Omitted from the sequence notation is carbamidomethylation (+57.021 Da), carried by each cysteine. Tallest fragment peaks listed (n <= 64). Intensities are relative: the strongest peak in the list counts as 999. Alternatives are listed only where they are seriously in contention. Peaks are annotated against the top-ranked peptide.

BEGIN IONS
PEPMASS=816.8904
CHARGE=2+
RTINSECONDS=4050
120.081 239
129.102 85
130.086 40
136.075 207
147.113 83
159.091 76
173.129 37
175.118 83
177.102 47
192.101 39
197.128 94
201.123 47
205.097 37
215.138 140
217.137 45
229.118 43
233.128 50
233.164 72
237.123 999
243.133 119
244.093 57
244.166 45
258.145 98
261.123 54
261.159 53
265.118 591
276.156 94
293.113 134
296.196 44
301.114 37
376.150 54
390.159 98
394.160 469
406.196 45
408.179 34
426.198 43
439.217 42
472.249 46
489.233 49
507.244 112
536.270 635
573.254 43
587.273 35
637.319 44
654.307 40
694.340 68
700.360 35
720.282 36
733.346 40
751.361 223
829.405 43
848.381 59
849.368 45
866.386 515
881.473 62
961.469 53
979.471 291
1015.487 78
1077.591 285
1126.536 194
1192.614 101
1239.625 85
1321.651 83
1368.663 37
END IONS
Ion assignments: 237.123 = a2, 536.270 = y4, 265.118 = b2, 866.386 = y8, 394.160 = b3, 979.471 = y9, 120.081 = Imm-F, 751.361 = y7, 136.075 = Imm-Y, 1126.536 = y10, 215.138 = internal EL-CO, 293.113 = internal YE, 243.133 = internal EL, 507.244 = b4, 258.145 = y2-H2O, 276.156 = y2, 129.102 = y1-H2O, 1239.625 = y11, 147.113 = y1, 233.164 = internal LF-CO, 694.340 = y6, 848.381 = y8-H2O, 376.150 = b3-H2O, 261.123 = internal PY, 961.469 = y9-H2O, 261.159 = internal LF, 233.128 = internal PY-CO, 489.233 = b4-H2O, 201.123 = internal LN(deam)-CO, 406.196 = internal YEL, 849.368 = y8-NH3, 637.319 = y5, 229.118 = internal LN(deam), 439.217 = y3, 130.086 = y1-NH3, 733.346 = y7-H2O, 654.307 = b5, 1368.663 = y12
Putative IDs:
* TYELFLN(deam)GGTPYEK [very strong, 99%]
PTMs: deamidation on N7
Monoisotopic mass: 1631.7719 Da
Cleavages seen: 12 of 13
Source protein: Nephrocystin-1 (Nphp1, Q9QY53)
Protein's organism: Mus musculus
Measured neutral mass: 1631.766 Da
Order not shown by the fragments: T1-Y2

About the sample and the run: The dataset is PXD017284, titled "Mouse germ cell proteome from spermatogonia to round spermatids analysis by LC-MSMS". Origin (species): Mus musculus. Proteomic profiling of mouse male germ cells isolated at nine sub-stages of spermatogenesis, from spermatogonia through meiosis to round spermatids. Each sample's peptides were split into five high-pH fractions and each fraction was analysed three times. Recorded for this sample: material: male germ cells; time: round spermatids; fraction: fraction 1. Cleaved with trypsin. Recorded with HCD fragmentation (instrument: Q Exactive HF).